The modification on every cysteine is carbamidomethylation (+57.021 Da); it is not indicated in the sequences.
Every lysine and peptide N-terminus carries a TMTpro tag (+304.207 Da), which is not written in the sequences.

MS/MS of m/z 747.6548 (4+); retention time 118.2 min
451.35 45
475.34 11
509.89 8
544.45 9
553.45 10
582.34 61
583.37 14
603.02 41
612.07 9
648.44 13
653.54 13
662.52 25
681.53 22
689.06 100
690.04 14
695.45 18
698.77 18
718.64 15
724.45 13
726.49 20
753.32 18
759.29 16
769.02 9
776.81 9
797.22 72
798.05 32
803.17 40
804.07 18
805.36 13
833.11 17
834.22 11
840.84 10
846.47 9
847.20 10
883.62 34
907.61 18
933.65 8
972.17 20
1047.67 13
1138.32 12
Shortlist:
#1 SMVILTSSVTAGTAEEFTYIMK, highly likely, 90%
Elemental formula: C121[13C]14H221N25[15N]4O41S2
Monoisotopic mass: 2986.5892 Da
Share of listed intensity explained: 47%
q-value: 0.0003
Source protein: Retinol-binding protein 3 (RBP3, P10745)
Protein positions: 1138-1159
Protein's organism: Homo sapiens
Observed mass: 2986.590 Da
Stretches of unproven order: S1-V9, A14-Y19
Explained peaks:
451.35  y1
582.34  y2
583.37  y2 iso1
689.06  b11-H2O++
695.45  y3
726.49  b12++
769.02  y10++
776.81  b13++
797.22  y11++
833.11  y12++
883.62  y13++
1138.32  b19-H2O++

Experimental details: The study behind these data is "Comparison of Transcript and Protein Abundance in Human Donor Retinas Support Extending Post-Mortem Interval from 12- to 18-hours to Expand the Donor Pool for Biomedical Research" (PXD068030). The origin of the sample is Homo sapiens. Retina punches were lysed in SDS/TEAB by bead beating and sonication, then S-Trap trypsin digested and TMTpro 16-plex labelled. The mixture was split into 20 online high-pH fractions, then run on low-pH 140-min RP LC on an Orbitrap Eclipse with SPS-MS3. Sample details: material: retina (macular punch inferior to fovea); mixed in multiplex: post-mortem interval 12 h and 18 h, 7 donors; fraction: high pH fraction 32% acetonitrile. Protease for the digest: trypsin. Spectra were acquired by CID fragmentation; the instrument was Orbitrap Eclipse. Fragment tolerance: 0.5 m/z.